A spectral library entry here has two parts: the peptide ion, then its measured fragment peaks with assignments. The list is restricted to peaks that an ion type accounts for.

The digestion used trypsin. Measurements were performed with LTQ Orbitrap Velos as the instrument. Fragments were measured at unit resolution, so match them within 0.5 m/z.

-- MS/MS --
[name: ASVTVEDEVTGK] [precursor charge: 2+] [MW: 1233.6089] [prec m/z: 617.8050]
Product m/z	RA	annotation
240.1	11.0	b3-H2O
305.2	15.6	y3
341.2	9.0	b4-H2O
359.2	13.8	b4
404.2	9.1	y4
440.2	31.8	b5-H2O
458.2	16.7	b5
608.5	100.0	precursor-H2O^2
648.3	23.7	y6
777.3	99.8	y7
778.3	32.3	y7 M+1
876.4	33.2	y8
877.4	12.1	y8 M+1
930.4	7.6	b9
977.4	46.3	y9
978.4	20.2	y9 M+1
1031.4	7.3	b10
How sure: confident

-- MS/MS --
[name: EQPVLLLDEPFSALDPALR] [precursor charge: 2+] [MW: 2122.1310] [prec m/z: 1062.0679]
Product m/z	RA	annotation
436.2	13.4	b4-H2O
456.3	57.0	y4
457.3	13.5	y4 M+1
549.3	19.0	b5-H2O
567.3	8.6	b5
571.3	18.3	y5
572.3	6.3	y5 M+1
662.4	24.5	b6-H2O
680.4	18.3	b6
681.4	9.5	b6 M+1
684.4	10.8	y6
755.4	13.7	y7
756.5	6.0	y7 M+1
775.4	10.5	b7-H2O
793.5	26.8	b7
794.5	10.0	b7 M+1
842.5	18.7	y8
843.5	6.2	y8 M+1
890.5	6.8	b8-H2O
908.6	12.1	b8
933.7	100.0	y17^2
989.6	8.2	y9
990.6	5.9	y9 M+1
1019.6	10.3	b9-H2O
1020.6	16.5	b9-NH3
1021.6	7.2	b9-NH3 M+1
1037.6	43.5	b9
1038.6	23.2	b9 M+1
1086.6	89.2	y10
1087.6	52.6	y10 M+1
1215.6	42.4	y11
1216.6	24.2	y11 M+1
1281.6	6.8	b11
1282.6	6.7	b11 M+1
1330.6	74.8	y12
1331.7	45.2	y12 M+1
1443.7	53.4	y13
1444.7	46.1	y13 M+1
1552.7	11.5	b14
1553.8	8.8	b14 M+1
1556.8	29.5	y14
1557.8	22.5	y14 M+1
1667.7	22.2	b15
1668.8	14.8	b15 M+1
1669.8	18.4	y15
1670.8	8.8	y15 M+1
How sure: confident

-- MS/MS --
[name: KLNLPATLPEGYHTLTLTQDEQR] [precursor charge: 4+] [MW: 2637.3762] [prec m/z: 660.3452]
Product m/z	RA	annotation
426.4	8.1	b8^2
432.3	7.4	y3
469.3	7.0	b4
547.4	27.0	y4
596.7	82.9	y15^3
619.4	7.6	b6-H2O
637.5	14.0	b6
675.3	18.2	y5
676.3	10.4	y5 M+1
710.5	7.6	a7
720.4	19.4	b7-H2O
738.5	26.8	b7
739.4	10.8	b7 M+1
768.5	10.9	b14^2
776.4	18.0	y6
781.4	7.0	y13^2
851.5	45.6	b8
852.5	21.9	b8 M+1
875.7	19.0	b16^2
894.6	100.0	y15^2
982.8	8.6	b18^2
How sure: confident

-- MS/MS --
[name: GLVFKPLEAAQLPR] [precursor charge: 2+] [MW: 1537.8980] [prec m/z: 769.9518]
Product m/z	RA	annotation
272.2	3.5	y2
385.3	3.1	y3
389.3	3.7	a4
417.3	3.9	b4
513.4	2.2	y4
584.4	3.5	y5
614.5	2.1	a6
655.5	8.4	y6
656.5	4.3	y6 M+1
682.8	11.1	b13^2
755.6	3.7	b7
784.5	4.7	y7
884.5	3.4	b8
885.7	2.0	b8 M+1
897.6	3.3	y8
898.5	2.2	y8 M+1
994.6	100.0	y9
995.6	48.0	y9 M+1
1122.7	7.1	y10
1123.7	3.9	y10 M+1
1267.7	2.1	b12
1268.7	1.8	b12 M+1
1269.8	3.3	y11
1270.7	2.0	y11 M+1
How sure: confident